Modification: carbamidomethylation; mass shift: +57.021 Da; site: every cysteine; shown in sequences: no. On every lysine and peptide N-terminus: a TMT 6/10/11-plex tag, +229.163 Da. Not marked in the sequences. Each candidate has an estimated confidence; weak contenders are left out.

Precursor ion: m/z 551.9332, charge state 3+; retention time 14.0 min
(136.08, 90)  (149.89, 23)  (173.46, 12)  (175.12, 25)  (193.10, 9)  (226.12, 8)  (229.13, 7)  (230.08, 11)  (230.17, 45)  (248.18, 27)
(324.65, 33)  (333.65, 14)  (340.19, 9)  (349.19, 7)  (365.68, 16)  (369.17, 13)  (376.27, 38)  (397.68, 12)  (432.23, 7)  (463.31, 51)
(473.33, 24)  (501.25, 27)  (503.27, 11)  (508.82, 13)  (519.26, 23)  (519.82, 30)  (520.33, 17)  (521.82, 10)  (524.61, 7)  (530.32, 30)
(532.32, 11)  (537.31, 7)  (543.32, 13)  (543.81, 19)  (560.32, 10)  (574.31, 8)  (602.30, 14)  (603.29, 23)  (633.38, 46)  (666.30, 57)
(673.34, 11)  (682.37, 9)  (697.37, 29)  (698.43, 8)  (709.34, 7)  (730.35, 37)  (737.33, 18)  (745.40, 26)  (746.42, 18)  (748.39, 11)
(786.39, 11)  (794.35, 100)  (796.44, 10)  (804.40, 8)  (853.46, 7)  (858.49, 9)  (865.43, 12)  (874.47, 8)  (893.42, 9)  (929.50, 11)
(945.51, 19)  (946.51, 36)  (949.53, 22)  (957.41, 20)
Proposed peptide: DSSM(+15.99)AGYM(+15.99)SSK - confident
Precursor mass error: -0.8 ppm
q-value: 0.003
Neutral mass: 1652.778 Da
Residues the ladder does not order: D1-S2, M8-S9
What each peak is: 376.27 is y1, 463.31 is y2, 697.37 is y4, 349.19 is y4++, 432.23 is b2, 519.26 is b3, 666.30 is b4, 737.33 is b5, 794.35 is b6, 957.41 is b7, 532.32 is y3-H2O, 633.38 is y4-CH4SO, 340.19 is y4-H2O++, 796.44 is y5-CH4SO, 853.46 is y6-CH4SO, 501.25 is b3-H2O, 602.30 is b4-CH4SO, 673.34 is b5-CH4SO, 730.35 is b6-CH4SO, 893.42 is b7-CH4SO, 709.34 is a5, 136.08 is Imm-Y, 230.17 is intact tag

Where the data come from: Origin (species): Arabidopsis thaliana. The peptides result from digestion with trypsin. Instrument: Q Exactive (fragmentation by HCD).